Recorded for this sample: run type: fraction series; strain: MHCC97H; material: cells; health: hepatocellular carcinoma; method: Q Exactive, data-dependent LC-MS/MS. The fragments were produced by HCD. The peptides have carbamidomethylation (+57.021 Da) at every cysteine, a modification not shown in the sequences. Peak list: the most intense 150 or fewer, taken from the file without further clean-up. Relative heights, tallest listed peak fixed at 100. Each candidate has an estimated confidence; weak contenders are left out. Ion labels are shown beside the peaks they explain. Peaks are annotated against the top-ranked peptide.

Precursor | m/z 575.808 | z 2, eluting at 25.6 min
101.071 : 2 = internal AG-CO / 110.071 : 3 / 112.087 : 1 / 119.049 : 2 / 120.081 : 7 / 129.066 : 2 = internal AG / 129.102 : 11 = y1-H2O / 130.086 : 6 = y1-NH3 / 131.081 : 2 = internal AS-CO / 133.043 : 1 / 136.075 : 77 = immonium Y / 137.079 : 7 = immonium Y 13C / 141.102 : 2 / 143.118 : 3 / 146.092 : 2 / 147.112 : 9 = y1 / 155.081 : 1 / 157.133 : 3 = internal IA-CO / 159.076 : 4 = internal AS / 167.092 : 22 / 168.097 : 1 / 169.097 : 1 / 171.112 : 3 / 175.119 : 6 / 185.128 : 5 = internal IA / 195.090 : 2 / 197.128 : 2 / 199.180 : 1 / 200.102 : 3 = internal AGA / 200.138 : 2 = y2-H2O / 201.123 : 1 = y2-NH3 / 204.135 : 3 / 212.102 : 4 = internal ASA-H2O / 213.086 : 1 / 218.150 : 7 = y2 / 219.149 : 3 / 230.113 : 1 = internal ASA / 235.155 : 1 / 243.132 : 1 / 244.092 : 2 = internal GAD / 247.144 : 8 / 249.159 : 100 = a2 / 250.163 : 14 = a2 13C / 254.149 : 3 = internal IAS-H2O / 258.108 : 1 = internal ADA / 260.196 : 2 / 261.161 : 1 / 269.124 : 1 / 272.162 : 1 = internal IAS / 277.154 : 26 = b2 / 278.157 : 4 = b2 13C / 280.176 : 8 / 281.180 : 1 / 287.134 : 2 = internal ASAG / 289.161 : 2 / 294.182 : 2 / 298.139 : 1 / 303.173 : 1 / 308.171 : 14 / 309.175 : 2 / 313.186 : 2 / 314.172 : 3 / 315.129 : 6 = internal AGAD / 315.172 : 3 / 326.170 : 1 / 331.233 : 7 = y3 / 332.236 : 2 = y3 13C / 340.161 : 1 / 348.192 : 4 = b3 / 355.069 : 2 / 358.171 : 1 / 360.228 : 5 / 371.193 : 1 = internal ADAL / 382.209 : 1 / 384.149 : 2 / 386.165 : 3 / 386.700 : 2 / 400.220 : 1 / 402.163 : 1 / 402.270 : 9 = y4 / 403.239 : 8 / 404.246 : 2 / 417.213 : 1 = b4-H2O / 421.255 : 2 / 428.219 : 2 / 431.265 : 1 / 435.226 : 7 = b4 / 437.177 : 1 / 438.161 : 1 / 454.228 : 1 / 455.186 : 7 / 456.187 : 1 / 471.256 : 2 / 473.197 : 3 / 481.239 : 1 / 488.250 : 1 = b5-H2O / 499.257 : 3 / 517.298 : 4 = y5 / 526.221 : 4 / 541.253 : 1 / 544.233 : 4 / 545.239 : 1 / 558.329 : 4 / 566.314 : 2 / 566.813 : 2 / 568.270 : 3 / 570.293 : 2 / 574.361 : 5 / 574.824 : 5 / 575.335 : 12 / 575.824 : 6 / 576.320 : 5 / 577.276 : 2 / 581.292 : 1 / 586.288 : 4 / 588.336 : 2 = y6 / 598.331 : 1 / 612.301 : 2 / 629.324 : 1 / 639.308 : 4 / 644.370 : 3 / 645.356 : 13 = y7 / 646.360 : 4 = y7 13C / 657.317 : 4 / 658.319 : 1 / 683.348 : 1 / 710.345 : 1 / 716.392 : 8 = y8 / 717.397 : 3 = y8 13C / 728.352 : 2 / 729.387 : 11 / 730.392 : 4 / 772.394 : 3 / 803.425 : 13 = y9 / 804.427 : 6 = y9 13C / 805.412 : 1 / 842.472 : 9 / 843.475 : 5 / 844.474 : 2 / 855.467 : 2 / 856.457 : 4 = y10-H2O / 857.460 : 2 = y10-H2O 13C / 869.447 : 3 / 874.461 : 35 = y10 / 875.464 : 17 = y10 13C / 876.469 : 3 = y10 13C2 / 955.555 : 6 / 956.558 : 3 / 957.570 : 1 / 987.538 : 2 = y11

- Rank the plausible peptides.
  1. YIASAGADALAK (99%)